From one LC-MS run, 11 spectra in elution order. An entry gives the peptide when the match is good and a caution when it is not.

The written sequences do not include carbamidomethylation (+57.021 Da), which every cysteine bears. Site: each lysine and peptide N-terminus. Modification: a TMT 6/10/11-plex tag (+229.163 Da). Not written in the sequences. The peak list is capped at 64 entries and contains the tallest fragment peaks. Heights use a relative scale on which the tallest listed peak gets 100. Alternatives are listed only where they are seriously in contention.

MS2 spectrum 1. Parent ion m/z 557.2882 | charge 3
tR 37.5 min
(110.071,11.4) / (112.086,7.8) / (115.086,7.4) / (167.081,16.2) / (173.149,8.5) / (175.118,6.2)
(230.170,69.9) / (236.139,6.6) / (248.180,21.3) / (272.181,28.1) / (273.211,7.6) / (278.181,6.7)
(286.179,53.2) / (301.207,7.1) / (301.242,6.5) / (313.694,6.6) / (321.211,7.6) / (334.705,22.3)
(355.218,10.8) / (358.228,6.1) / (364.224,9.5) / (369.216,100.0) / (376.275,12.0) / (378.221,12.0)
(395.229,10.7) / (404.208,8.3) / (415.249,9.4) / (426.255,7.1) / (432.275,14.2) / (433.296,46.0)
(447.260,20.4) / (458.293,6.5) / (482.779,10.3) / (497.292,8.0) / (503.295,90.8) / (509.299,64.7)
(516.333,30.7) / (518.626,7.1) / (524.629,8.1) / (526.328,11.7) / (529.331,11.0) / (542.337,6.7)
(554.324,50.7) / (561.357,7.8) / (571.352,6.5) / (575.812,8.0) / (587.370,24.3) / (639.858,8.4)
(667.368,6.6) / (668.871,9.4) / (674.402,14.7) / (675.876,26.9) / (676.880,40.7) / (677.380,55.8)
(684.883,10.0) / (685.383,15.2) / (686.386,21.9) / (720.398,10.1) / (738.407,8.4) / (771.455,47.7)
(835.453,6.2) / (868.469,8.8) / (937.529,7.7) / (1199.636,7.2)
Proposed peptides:
- AGGRPS(ph)PSAM(ox)GK (98%)
Mods: phosphorylation on S6 and oxidation on M10
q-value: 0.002
Protein match: La-related protein 4B (LARP4B, Q92615)
Order not shown by the fragments: S8-M10
Peak assignments:
* 376.275 = y1
* 433.296 = y2
* 738.407 = y5
* 835.453 = y6
* 301.207 = b1
* 358.228 = b2
* 415.249 = b3
* 571.352 = b4
* 286.179 = b4 2+
* 334.705 = b5 2+
* 516.333 = y3-CH4SO
* 587.370 = y4-CH4SO
* 674.402 = y5-CH4SO
* 771.455 = y6-CH4SO
* 554.324 = b4-NH3
* 369.216 = b6-H3PO4 2+
* 273.211 = a1
* 524.629 = precursor-H3PO4 3+
* 112.086 = imm. R-NH3
* 230.170 = whole tag

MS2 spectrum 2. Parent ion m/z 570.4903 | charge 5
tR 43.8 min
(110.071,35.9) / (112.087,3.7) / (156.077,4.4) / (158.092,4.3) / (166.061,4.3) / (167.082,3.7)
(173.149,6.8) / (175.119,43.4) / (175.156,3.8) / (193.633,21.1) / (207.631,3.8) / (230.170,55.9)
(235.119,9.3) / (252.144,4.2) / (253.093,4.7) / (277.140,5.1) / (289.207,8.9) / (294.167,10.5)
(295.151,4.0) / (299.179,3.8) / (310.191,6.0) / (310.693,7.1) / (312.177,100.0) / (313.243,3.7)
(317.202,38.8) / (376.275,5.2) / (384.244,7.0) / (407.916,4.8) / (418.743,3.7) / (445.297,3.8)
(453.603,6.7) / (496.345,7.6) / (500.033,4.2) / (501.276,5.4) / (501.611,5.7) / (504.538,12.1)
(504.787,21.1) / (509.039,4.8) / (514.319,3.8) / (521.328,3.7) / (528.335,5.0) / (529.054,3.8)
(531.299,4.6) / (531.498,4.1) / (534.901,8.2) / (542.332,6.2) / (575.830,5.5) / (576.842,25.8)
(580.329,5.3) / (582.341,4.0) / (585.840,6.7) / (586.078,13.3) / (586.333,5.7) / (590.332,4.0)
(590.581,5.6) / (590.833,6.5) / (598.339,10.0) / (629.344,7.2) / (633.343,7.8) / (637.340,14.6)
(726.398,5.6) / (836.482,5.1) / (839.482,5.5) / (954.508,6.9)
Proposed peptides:
- SPPSQKS(ph)PHDSKS(ph)PLDHR via the M+1 peak (75%)
- SPPSQKS(ph)PHDS(ph)KSPLDHR via the M+1 peak (20%)
Localization is not certain.
Protein match: Chromodomain-helicase-DNA-binding protein 2 (CHD2, O14647)
Peak assignments, assuming the first:
* 175.119 = y1
* 312.177 = y2
* 637.340 = y5
* 317.202 = b1
* 598.339 = b4
* 726.398 = b5
* 542.332 = b6 2+
* 158.092 = y1-NH3
* 294.167 = y2-H2O
* 295.151 = y2-NH3
* 575.830 = y8-H3PO4 2+
* 633.343 = y9-H3PO4 2+
* 580.329 = b4-H2O
* 576.842 = b7-H3PO4 2+
* 289.207 = a1
* 235.119 = int PH
* 253.093 = int HD
* 445.297 = int SK
* 110.071 = imm. H
* 112.087 = imm. R-NH3
* 230.170 = whole tag

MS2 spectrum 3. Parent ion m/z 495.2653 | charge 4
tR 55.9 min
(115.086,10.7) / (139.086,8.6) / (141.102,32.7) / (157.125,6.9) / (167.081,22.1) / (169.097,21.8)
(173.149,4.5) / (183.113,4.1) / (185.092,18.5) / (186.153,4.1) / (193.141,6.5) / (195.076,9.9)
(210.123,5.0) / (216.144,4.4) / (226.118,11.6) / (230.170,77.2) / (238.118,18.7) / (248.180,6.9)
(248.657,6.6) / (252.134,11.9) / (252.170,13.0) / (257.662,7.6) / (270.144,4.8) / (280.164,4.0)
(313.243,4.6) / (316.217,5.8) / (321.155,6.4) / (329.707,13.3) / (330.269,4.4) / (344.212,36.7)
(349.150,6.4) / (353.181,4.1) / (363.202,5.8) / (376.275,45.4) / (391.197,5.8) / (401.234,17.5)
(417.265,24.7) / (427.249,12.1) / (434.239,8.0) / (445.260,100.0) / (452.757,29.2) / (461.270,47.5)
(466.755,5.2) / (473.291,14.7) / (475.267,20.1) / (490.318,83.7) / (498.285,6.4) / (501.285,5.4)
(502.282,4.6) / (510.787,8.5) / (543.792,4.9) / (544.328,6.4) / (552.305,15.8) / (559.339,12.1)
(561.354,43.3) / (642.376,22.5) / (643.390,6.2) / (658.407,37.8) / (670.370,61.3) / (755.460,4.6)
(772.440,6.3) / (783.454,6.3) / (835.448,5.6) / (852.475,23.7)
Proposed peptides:
- NTPQLS(ph)PATTPANK (98%)
Mods: phosphorylation on S6
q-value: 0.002
Protein match: GTPase-activating protein and VPS9 domain-containing protein 1 (GAPVD1, Q14C86)
Order not shown by the fragments: P3-Q4, S6-T10
Peak assignments:
* 376.275 = y1
* 490.318 = y2
* 561.354 = y3
* 658.407 = y4
* 329.707 = y4 2+
* 344.212 = b1
* 445.260 = b2
* 670.370 = b4
* 783.454 = b5
* 473.291 = y2-NH3
* 544.328 = y3-NH3
* 427.249 = b2-H2O
* 852.475 = b6-H3PO4
* 316.217 = a1
* 417.265 = a2
* 642.376 = a4
* 755.460 = a5
* 141.102 = int PA-CO
* 169.097 = int PA
* 226.118 = int PQ
* 252.134 = int PAT-H2O
* 270.144 = int PAT
* 230.170 = whole tag

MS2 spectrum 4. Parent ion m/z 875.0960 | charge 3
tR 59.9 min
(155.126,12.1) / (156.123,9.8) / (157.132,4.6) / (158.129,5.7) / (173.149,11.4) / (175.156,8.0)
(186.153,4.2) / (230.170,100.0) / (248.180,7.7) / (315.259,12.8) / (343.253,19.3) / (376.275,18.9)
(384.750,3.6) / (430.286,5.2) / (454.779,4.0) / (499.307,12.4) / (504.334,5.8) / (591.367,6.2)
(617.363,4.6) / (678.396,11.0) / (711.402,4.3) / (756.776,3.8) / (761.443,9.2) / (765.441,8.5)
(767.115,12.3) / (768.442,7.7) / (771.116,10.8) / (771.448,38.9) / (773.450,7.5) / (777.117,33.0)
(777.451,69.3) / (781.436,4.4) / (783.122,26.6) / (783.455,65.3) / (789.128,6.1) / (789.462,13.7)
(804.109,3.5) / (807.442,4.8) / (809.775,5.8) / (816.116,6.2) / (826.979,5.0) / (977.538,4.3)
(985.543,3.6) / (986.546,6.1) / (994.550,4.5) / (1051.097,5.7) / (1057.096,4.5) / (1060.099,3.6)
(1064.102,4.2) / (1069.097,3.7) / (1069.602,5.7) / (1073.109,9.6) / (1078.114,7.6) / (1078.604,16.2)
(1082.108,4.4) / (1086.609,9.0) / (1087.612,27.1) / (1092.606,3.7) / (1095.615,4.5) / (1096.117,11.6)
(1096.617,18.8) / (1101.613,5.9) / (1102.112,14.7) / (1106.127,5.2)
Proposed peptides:
- LSS(ph)LRAS(ph)TSKS(ph)ESSQK (50%)
- LSS(ph)LRASTS(ph)KS(ph)ESSQK (15%)
- LSS(ph)LRAS(ph)TS(ph)KSESSQK (10%)
- LSS(ph)LRAST(ph)SKS(ph)ESSQK (5%)
Localization is not certain.
Peak assignments, assuming the first:
* 376.275 = y1
* 504.334 = y2
* 591.367 = y3
* 678.396 = y4
* 807.442 = y5
* 343.253 = b1
* 430.286 = b2
* 617.363 = y7-H3PO4 2+
* 711.402 = y9-H3PO4 2+
* 499.307 = b3-H3PO4
* 384.750 = b5-H3PO4 2+
* 315.259 = a1
* 230.170 = whole tag

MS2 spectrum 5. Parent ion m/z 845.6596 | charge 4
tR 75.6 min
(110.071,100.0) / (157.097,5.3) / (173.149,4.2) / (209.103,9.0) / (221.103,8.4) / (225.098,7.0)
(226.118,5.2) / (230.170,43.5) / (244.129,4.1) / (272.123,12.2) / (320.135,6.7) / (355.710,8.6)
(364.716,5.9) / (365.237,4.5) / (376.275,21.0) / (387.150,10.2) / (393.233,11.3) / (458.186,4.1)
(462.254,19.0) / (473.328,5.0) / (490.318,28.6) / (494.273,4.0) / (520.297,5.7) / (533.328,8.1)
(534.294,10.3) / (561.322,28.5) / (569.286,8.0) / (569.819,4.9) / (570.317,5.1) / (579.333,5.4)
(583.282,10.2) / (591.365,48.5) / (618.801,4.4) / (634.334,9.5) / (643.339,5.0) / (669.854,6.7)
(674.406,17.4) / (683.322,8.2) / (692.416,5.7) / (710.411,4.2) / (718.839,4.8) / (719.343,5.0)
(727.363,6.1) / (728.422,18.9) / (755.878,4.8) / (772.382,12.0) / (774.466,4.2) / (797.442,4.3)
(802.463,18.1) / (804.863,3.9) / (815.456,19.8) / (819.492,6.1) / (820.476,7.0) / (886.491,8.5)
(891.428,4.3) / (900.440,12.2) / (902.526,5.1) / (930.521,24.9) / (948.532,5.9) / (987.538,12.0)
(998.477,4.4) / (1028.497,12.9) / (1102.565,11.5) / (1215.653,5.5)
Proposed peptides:
- YS(ph)VLQQHAEAN(deam)GVDGVDALDTASHTNK (90%)
Mods: phosphorylation on S2 and deamidation on N11
Protein match: Sortilin (SORT1, Q99523)
Order not shown by the fragments: S2-L4, N11-G12, V13-A18
Peak assignments:
* 376.275 = y1
* 490.318 = y2
* 591.365 = y3
* 728.422 = y4
* 364.716 = y4 2+
* 815.456 = y5
* 886.491 = y6
* 987.538 = y7
* 494.273 = y7 2+
* 1102.565 = y8
* 1215.653 = y9
* 393.233 = b1
* 772.382 = b4
* 900.440 = b5
* 1028.497 = b6
* 583.282 = b7 2+
* 618.801 = b8 2+
* 683.322 = b9 2+
* 718.839 = b10 2+
* 804.863 = b12 2+
* 710.411 = y4-H2O
* 355.710 = y4-H2O 2+
* 797.442 = y5-H2O
* 462.254 = b2-H3PO4
* 561.322 = b3-H3PO4
* 674.406 = b4-H3PO4
* 802.463 = b5-H3PO4
* 930.521 = b6-H3PO4
* 534.294 = b7-H3PO4 2+
* 634.334 = b9-H3PO4 2+
* 669.854 = b10-H3PO4 2+
* 727.363 = b11-H3PO4 2+
* 755.878 = b12-H3PO4 2+
* 891.428 = b15-H3PO4 2+
* 998.477 = b17-H3PO4 2+
* 365.237 = a1
* 157.097 = int GV
* 209.103 = int HA
* 225.098 = int SH
* 272.123 = int AEA
* 387.150 = int AEAN(deam)
* 110.071 = imm. H
* 230.170 = whole tag
* 719.343 = b10 2+ isotope

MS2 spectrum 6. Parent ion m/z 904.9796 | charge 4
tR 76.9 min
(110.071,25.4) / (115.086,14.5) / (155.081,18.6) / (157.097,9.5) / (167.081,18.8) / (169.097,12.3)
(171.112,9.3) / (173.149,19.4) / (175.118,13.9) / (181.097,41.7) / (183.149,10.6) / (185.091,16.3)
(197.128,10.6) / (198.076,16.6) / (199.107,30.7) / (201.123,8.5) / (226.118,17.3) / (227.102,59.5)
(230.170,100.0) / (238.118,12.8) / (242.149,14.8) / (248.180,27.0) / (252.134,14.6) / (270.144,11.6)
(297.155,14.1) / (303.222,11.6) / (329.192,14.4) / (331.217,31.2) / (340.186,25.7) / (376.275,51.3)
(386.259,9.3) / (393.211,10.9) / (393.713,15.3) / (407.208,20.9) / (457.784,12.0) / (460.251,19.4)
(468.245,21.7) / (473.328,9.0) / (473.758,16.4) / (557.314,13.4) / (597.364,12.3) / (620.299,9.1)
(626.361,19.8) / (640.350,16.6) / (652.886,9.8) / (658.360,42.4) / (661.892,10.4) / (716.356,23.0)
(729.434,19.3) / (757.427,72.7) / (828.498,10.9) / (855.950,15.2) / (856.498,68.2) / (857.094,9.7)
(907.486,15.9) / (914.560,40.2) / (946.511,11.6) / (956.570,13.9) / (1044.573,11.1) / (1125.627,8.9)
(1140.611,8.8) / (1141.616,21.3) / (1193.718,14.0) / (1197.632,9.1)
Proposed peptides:
- TPETVVPTAPELQISTSTDQPVT(ph)PKPTSR via the M+1 peak (90%)
Mods: phosphorylation on T23
Protein match: Mediator of DNA damage checkpoint protein 1 (MDC1, Q14676)
Order not shown by the fragments: P2-E3, P7-A9, P10-T23, P24-K25, P26-S28
Peak assignments:
* 175.118 = y1
* 460.251 = y4
* 914.560 = y6
* 457.784 = y6 2+
* 331.217 = b1
* 557.314 = b3
* 658.360 = b4
* 757.427 = b5
* 856.498 = b6
* 1125.627 = b9
* 1193.718 = y9-H3PO4
* 597.364 = y9-H3PO4 2+
* 640.350 = b4-H2O
* 303.222 = a1
* 729.434 = a5
* 828.498 = a6
* 252.134 = int PTA-H2O
* 270.144 = int PTA
* 340.186 = int PEL
* 468.245 = int PELQ
* 230.170 = whole tag

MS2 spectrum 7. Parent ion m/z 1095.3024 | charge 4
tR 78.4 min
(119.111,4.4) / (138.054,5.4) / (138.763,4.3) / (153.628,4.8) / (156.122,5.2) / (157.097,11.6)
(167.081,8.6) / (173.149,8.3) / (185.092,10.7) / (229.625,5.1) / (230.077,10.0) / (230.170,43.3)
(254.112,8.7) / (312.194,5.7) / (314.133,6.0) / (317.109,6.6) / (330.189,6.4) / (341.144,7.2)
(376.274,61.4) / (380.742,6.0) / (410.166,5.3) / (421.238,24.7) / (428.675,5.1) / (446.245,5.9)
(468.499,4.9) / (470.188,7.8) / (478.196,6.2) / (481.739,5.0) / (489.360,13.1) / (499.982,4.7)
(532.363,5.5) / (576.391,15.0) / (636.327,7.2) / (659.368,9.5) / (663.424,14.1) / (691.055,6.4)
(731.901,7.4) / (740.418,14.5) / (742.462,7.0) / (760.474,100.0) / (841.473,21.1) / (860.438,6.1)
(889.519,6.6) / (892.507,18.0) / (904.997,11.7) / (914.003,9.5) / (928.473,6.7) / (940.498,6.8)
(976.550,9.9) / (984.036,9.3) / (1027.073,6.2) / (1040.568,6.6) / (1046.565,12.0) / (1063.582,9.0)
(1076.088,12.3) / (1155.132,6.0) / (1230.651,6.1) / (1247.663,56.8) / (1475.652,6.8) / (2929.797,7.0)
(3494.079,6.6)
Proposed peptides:
- SEGRIS(ph)PKSDITDTGLAQS(ph)NNLQVPSSSEPSSLK via the M+1 peak (40%)
- SEGRIS(ph)PKSDITDT(ph)GLAQSNNLQVPSSSEPSSLK via the M+1 peak (25%)
- SEGRIS(ph)PKS(ph)DITDTGLAQSNNLQVPSSSEPSSLK via the M+1 peak (15%)
Localization is not certain.
Peak assignments, assuming the first:
* 376.274 = y1
* 489.360 = y2
* 576.391 = y3
* 663.424 = y4
* 760.474 = y5
* 380.742 = y5 2+
* 889.519 = y6
* 976.550 = y7
* 1063.582 = y8
* 1247.663 = y10
* 446.245 = b2
* 659.368 = b4
* 330.189 = b4 2+
* 742.462 = y5-H2O
* 1046.565 = y8-NH3
* 1230.651 = y10-NH3
* 841.473 = b6-H3PO4
* 421.238 = b6-H3PO4 2+
* 731.901 = b9-H2O 2+
* 914.003 = b13-H3PO4 2+
* 157.097 = int PS-CO
* 167.081 = int PS-H2O
* 185.092 = int PS
* 314.133 = int SEP
* 230.170 = whole tag

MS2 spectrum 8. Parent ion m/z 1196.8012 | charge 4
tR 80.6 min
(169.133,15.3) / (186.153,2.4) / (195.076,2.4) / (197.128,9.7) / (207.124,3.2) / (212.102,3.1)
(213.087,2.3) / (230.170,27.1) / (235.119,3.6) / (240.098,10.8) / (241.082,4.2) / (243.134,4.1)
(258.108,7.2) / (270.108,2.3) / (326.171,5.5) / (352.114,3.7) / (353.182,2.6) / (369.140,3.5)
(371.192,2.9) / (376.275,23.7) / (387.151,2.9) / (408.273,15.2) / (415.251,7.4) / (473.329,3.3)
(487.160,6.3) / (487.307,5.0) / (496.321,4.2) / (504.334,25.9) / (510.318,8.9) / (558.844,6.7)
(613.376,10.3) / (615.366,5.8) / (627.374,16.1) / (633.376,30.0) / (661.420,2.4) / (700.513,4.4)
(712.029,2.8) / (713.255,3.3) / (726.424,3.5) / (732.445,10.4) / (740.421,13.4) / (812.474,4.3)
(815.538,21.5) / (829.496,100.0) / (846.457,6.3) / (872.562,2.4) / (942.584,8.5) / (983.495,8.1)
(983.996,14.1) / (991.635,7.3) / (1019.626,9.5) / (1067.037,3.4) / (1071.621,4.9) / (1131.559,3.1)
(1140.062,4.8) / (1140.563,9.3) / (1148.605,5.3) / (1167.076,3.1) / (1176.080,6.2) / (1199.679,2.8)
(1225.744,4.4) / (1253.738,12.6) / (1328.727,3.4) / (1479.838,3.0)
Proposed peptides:
- LKN(deam)GFPHPEPDCNPSEAAS(ph)EES(ph)NSEIEQEIPVEQK (90%)
Mods: deamidation on N3, phosphorylation on S19 and phosphorylation on S22
Protein match: Nucleolar RNA helicase 2 (DDX21, Q9NR30)
Order not shown by the fragments: L1-K2, P8-E9, P10-D11, C12-N13, P14-E16, A17-I26
Peak assignments:
* 376.275 = y1
* 504.334 = y2
* 633.376 = y3
* 732.445 = y4
* 829.496 = y5
* 415.251 = y5 2+
* 942.584 = y6
* 1071.621 = y7
* 1199.679 = y8
* 1328.727 = y9
* 700.513 = b2
* 815.538 = b3
* 408.273 = b3 2+
* 872.562 = b4
* 1019.626 = b5
* 510.318 = b5 2+
* 558.844 = b6 2+
* 1253.738 = b7
* 627.374 = b7 2+
* 1479.838 = b9
* 740.421 = b9 2+
* 846.457 = b11 2+
* 983.495 = b13 2+
* 1140.062 = b16 2+
* 487.307 = y2-NH3
* 615.366 = y3-H2O
* 812.474 = y5-NH3
* 1167.076 = b17-NH3 2+
* 991.635 = a5
* 1225.744 = a7
* 169.133 = int PV-CO
* 197.128 = int PV
* 207.124 = int PH-CO
* 212.102 = int NP
* 213.087 = int PD
* 235.119 = int PH
* 240.098 = int EQ-H2O
* 243.134 = int EI
* 258.108 = int EQ
* 326.171 = int PVE
* 353.182 = int IEQ-H2O
* 369.140 = int EQE-H2O
* 371.192 = int IEQ
* 387.151 = int EQE
* 487.160 = int PDCN
* 713.255 = int PEPDCN
* 230.170 = whole tag
* 983.996 = b13 2+ isotope
* 1140.563 = b16 2+ isotope

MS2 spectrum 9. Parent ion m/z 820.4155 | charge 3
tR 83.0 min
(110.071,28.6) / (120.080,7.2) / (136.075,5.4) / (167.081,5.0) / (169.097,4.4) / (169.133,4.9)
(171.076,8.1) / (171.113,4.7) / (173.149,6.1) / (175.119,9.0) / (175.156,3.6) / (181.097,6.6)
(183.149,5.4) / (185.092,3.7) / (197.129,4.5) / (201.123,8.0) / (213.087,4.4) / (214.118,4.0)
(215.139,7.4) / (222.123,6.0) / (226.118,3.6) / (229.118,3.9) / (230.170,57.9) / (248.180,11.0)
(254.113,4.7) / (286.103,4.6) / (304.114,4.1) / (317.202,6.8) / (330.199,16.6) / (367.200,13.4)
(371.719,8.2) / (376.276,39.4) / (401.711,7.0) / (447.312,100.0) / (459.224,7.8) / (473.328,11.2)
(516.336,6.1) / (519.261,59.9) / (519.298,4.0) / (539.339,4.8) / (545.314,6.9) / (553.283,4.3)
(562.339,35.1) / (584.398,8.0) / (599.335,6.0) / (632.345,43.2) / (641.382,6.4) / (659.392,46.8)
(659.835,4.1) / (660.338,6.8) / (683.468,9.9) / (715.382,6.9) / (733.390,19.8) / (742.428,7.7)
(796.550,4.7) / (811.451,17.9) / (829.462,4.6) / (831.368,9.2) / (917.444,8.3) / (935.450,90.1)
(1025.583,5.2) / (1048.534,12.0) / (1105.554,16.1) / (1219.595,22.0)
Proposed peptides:
- SSDITSDLGNVLT(ph)STPN(deam)AK (90%)
Mods: phosphorylation on T13 and deamidation on N17
Order not shown by the fragments: S2-D3, S6-D7, V11-T15
Peak assignments:
* 376.276 = y1
* 447.312 = y2
* 562.339 = y3
* 659.392 = y4
* 330.199 = y4 2+
* 317.202 = b1
* 519.261 = b3
* 632.345 = b4
* 733.390 = b5
* 935.450 = b7
* 1048.534 = b8
* 1105.554 = b9
* 1219.595 = b10
* 545.314 = y3-NH3
* 641.382 = y4-H2O
* 742.428 = y5-H2O
* 371.719 = y5-H2O 2+
* 829.462 = y6-H2O
* 715.382 = b5-H2O
* 917.444 = b7-H2O
* 171.113 = int LG
* 185.092 = int PN(deam)-CO
* 197.129 = int IT-H2O
* 201.123 = int DI-CO
* 213.087 = int PN(deam)
* 214.118 = int NV
* 215.139 = int IT
* 229.118 = int DI
* 286.103 = int TSD-H2O
* 304.114 = int TSD
* 230.170 = whole tag

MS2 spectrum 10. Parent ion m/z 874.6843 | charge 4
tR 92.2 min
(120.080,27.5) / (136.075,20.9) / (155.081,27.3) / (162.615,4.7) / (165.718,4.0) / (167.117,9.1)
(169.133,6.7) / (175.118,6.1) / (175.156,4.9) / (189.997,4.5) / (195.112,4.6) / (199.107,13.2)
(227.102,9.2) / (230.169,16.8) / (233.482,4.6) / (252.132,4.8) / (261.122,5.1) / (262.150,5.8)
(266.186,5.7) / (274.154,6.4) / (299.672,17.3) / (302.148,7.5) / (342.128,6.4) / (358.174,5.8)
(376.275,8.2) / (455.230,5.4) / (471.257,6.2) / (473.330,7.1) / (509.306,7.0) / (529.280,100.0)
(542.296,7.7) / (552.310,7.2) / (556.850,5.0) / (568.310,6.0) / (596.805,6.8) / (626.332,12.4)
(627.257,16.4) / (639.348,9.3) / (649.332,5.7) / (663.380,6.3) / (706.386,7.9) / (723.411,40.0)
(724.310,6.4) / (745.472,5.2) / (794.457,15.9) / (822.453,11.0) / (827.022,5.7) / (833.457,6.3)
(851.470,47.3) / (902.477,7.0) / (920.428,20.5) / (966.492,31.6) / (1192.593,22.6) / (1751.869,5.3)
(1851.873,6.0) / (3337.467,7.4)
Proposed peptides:
- S(ph)ETPPVPPPPPYLASYPGFPEN(deam)GAPGPPISR (90%)
Mods: phosphorylation on S1 and deamidation on N22
Protein match: Protein PRRC2A (PRRC2A, P48634)
Order not shown by the fragments: S1-T3, P5-V6, P7-F19, P20-E21, P25-I29
Peak assignments:
* 175.118 = y1
* 262.150 = y2
* 723.411 = y7
* 794.457 = y8
* 851.470 = y9
* 966.492 = y10
* 1192.593 = y12
* 596.805 = y12 2+
* 627.257 = b3
* 724.310 = b4
* 920.428 = b6
* 552.310 = y5-NH3
* 706.386 = y7-NH3
* 833.457 = y9-H2O
* 529.280 = b3-H3PO4
* 626.332 = b4-H3PO4
* 822.453 = b6-H3PO4
* 155.081 = int PG
* 167.117 = int PP-CO
* 195.112 = int PP
* 199.107 = int TP
* 227.102 = int PE
* 252.132 = int PGP
* 261.122 = int PY
* 302.148 = int PGF
* 342.128 = int PEN(deam)
* 358.174 = int PPY
* 455.230 = int PPPY
* 471.257 = int PPYL
* 542.296 = int PPYLA
* 568.310 = int PPPYL
* 639.348 = int PPPYLA
* 649.332 = int PPPPPY
* 120.080 = imm. F
* 136.075 = imm. Y
* 230.169 = whole tag

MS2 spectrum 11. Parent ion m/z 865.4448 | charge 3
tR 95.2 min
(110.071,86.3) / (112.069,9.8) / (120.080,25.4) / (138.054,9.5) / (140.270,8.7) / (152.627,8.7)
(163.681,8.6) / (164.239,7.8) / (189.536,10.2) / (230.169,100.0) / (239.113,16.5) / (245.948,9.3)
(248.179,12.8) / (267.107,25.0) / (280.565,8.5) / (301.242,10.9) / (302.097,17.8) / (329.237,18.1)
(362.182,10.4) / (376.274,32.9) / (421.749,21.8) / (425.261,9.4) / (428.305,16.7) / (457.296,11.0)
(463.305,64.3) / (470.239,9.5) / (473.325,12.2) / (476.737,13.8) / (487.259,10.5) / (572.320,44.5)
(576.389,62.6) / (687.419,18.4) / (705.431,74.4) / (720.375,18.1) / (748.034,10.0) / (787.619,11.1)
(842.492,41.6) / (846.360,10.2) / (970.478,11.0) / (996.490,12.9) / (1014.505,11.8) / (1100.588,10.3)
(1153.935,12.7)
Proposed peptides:
- VQDT(ph)SNTGLGEDIIHQ(deam)LSK (90%)
Mods: phosphorylation on T4 and deamidation on Q16
Protein match: WD repeat-containing protein 75 (WDR75, Q8IWA0)
Order not shown by the fragments: T4-I14
Peak assignments:
* 376.274 = y1
* 463.305 = y2
* 576.389 = y3
* 705.431 = y4
* 842.492 = y5
* 421.749 = y5 2+
* 329.237 = b1
* 457.296 = b2
* 572.320 = b3
* 687.419 = y4-H2O
* 1014.505 = b8-H3PO4
* 301.242 = a1
* 239.113 = int HQ(deam)-CO
* 267.107 = int HQ(deam)
* 302.097 = int GED
* 110.071 = imm. H
* 230.169 = whole tag

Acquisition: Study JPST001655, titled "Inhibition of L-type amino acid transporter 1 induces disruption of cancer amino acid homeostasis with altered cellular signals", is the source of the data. Sample species: Homo sapiens. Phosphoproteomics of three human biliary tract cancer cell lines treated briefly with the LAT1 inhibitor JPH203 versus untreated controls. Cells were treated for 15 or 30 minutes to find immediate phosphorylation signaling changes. Tryptic phosphopeptides enriched by Fe(III)-IMAC, TMT 10-plex labeled, mixed, high pH C18 fractionated; nano LC-MS/MS on Q Exactive, MS2-based TMT quantitation. The sample: material: biliary tract cancer cells; strain: KKU-100; time: 15 min; extract: Fe(III)-IMAC phosphopeptide enrichment. Protein cleavage by trypsin. Acquired on Q Exactive.